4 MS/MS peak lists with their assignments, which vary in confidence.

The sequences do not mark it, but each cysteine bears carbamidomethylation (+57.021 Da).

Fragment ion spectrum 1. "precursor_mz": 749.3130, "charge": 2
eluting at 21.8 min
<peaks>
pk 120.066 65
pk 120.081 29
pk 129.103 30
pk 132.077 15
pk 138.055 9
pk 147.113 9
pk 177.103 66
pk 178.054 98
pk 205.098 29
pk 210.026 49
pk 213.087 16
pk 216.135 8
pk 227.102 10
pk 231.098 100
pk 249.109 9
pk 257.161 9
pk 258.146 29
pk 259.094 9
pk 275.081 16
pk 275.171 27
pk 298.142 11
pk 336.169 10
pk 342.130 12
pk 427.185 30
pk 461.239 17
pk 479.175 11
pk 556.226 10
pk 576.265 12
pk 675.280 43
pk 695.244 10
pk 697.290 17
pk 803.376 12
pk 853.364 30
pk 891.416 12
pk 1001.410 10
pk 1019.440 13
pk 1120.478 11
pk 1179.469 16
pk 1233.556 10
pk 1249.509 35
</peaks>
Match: GFNCESKPEAEET
Reliability: firm
Measured neutral mass: 1496.611 Da
Annotated peaks: 231.098: y2-H2O | 177.103: a2 | 120.066: y1 | 675.280: y6 | 1249.509: b11 | 427.185: int. PEAE | 120.081: immonium F | 205.098: b2 | 275.081: int. NC | 1179.469: y10 | 1019.440: y9 | 803.376: y7 | 479.175: b4 | 1120.478: b10 | 298.142: int. PEA | 556.226: int. PEAEE | 695.244: b6 | 227.102: int. PE | 249.109: y2 | 259.094: int. EE | 216.135: int. SK

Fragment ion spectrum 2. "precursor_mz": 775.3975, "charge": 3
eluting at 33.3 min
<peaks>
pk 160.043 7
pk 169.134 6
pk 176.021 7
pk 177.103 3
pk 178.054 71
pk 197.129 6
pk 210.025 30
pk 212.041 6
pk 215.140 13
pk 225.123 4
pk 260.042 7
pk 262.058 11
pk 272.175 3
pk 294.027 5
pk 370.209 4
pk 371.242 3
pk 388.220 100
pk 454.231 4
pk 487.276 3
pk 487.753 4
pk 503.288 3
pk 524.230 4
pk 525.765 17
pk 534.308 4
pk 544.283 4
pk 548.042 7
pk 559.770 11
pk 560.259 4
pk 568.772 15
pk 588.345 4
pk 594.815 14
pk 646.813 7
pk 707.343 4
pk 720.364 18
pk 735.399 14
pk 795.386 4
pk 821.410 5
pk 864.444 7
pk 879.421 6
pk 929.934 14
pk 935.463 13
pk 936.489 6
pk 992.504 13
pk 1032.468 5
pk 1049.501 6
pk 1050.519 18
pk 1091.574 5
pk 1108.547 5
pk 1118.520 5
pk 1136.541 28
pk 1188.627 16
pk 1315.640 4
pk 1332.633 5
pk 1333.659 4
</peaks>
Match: RITYGETGGNSPVQEFTVPGSK
Reliability: firm
Measured neutral mass: 2323.171 Da
Annotated peaks: 388.220: y4 | 1136.541: b11 | 720.364: b6 | 1188.627: y11 | 568.772: b11(2+) | 594.815: y11(2+) | 735.399: y7 | 935.463: b9 | 215.140: int. IT | 992.504: y9 | 559.770: b11-H2O(2+) | 864.444: y8 | 197.129: int. PV | 1049.501: b10 | 169.134: int. PV-CO | 1332.633: b13 | 1091.574: y10 | 1118.520: b11-H2O | 821.410: b7 | 1032.468: b10-NH3 | 487.753: y9-H2O(2+) | 1315.640: b13-NH3 | 795.386: b15(2+) | 370.209: y4-H2O | 534.308: b4 | 588.345: y6 | 454.231: int. PVQE | 560.259: b11-NH3(2+) | 371.242: b3

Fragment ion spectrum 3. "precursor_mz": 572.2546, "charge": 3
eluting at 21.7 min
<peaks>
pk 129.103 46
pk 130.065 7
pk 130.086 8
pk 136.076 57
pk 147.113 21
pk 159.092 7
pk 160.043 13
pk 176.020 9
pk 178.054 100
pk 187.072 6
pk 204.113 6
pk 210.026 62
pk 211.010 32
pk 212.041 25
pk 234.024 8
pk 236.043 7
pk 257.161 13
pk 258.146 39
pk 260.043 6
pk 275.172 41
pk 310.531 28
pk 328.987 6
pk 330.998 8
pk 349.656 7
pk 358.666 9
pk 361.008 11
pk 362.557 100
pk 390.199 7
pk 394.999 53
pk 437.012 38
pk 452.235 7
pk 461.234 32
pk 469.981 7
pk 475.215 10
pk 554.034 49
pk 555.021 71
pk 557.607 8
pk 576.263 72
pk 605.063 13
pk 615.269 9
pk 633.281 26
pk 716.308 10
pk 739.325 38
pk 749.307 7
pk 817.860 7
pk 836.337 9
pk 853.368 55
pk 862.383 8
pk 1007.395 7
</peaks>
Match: KWCGTTQNYDADQK
Reliability: firm
Measured neutral mass: 1713.742 Da
Annotated peaks: 576.263: y5 | 136.076: immonium Y | 853.368: y7 | 129.103: y1-H2O | 275.172: y2 | 258.146: y2-NH3 | 739.325: y6 | 461.234: y4 | 633.281: b5 | 147.113: y1 | 257.161: y2-H2O | 475.215: b3 | 836.337: y7-NH3 | 615.269: b5-H2O | 358.666: b6-H2O(2+) | 130.086: y1-NH3 | 862.383: b7 | 390.199: y3 | 159.092: immonium W

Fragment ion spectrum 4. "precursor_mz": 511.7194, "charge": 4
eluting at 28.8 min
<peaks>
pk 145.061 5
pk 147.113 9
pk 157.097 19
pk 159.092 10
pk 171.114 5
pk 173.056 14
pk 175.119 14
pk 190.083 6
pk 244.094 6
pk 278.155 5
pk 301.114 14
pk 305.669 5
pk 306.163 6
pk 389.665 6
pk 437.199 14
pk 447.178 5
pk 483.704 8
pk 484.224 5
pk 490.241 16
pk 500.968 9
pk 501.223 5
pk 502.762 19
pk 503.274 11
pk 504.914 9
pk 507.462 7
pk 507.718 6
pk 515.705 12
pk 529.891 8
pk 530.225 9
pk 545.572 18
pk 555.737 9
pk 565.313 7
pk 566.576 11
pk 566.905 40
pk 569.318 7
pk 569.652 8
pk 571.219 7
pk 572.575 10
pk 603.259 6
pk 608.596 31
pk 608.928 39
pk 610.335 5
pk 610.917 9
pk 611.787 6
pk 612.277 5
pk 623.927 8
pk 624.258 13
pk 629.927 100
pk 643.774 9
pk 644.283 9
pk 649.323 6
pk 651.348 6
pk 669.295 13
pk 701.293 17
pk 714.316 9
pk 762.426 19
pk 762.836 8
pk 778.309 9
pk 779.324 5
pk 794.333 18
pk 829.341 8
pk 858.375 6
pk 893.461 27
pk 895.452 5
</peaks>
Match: (carb)-IGDQWDKQHDM(ox)GHMMR
Reliability: fair
Measured neutral mass: 2042.848 Da
Annotated peaks: 629.927: y15(3+) | 157.097: b1 | 794.333: y12(2+) | 701.293: y11(2+) | 175.119: y1 | 301.114: int. GDQ | 437.199: y3 | 624.258: b15(3+) 13C | 669.295: y11-CH4SO(2+) | 515.705: y8(2+) | 159.092: immonium W | 572.575: y13(3+) | 778.309: y6 | 610.917: y14(3+) | 530.225: y12(3+) 13C | 714.316: y6-CH4SO | 643.774: y10(2+) | 529.891: y12(3+) | 483.704: y8-CH4SO(2+) | 829.341: y7-CH4SO | 623.927: b15(3+) | 507.462: p-NH3(4+) | 571.219: y9-NH3(2+) | 507.718: p-NH3(4+) 13C | 389.665: y6(2+) | 858.375: y13(2+) | 306.163: y2 | 447.178: y7(2+)

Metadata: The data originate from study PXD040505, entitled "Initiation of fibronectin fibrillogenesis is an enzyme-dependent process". The sample under study is from Homo sapiens. Cleavage enzyme: trypsin. Spectra were acquired by HCD fragmentation.